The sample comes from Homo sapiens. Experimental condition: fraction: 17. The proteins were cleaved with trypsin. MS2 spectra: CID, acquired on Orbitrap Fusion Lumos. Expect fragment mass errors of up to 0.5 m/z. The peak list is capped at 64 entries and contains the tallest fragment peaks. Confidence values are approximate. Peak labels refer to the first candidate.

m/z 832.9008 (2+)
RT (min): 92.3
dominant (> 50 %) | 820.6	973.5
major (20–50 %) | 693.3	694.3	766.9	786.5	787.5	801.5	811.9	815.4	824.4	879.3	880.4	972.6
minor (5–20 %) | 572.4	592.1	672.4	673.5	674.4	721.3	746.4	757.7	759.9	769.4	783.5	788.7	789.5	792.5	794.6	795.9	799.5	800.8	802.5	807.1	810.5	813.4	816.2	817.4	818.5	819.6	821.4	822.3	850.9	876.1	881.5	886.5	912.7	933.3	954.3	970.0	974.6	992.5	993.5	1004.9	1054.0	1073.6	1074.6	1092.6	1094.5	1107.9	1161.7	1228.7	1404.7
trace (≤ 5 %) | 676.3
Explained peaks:
ion	m/z
y6	693.3
b5	786.5
b6	972.6
y7	879.3
y6 isotope	694.3
b4	673.5
b5-NH3	769.4
y5	592.1
b7	1073.6
b3	572.4
y8	992.5
y6-NH3	676.3
Best candidate: (+229.16)-DNLTLWTSDQQD [low]